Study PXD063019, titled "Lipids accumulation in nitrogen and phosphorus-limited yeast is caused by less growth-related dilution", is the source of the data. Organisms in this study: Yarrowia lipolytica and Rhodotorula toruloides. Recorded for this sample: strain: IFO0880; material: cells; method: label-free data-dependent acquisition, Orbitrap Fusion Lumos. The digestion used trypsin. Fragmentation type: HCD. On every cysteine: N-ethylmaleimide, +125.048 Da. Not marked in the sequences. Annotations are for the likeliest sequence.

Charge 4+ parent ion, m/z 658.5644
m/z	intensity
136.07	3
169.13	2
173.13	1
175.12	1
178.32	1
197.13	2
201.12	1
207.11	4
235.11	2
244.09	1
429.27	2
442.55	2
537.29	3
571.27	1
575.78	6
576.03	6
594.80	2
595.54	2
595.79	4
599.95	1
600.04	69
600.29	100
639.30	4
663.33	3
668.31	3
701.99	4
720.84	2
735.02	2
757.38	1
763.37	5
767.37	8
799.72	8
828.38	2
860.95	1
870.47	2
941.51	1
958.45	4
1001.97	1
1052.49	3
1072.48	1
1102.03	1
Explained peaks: 175.12 is y1 +R, 537.29 is y10++, 594.80 is y11++ +D, 663.33 is y12++ +H, 442.55 is y12+++, 720.84 is y13++ +D, 828.38 is y15++ +SQ, 958.45 is y17++ +PY, 639.30 is y17+++, 1001.97 is y18++ +S, 668.31 is y18+++, 1052.49 is y19++ +T, 701.99 is y19+++, 1102.03 is y20++ +V, 735.02 is y20+++, 767.37 is y21+++ +P, 575.78 is y21++++, 799.72 is y22+++ +P, 600.04 is y22++++, 235.11 is b2 +AY, 207.11 is a2, 244.09 is internal DAG, 136.07 is Y immonium, 576.03 is y21++++ isotope, 600.29 is y22++++ isotope
ID: AYPPVTSPYSQDHDAGMAAPRPFR - almost certain, 99%
Mass error: -1.9 ppm
Bond coverage: 12 of 23
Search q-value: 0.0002
Cleavage: one end was not made by the enzyme
Residues the ladder does not order: A1-Y2, P8-Y9, S10-Q11, A15-F23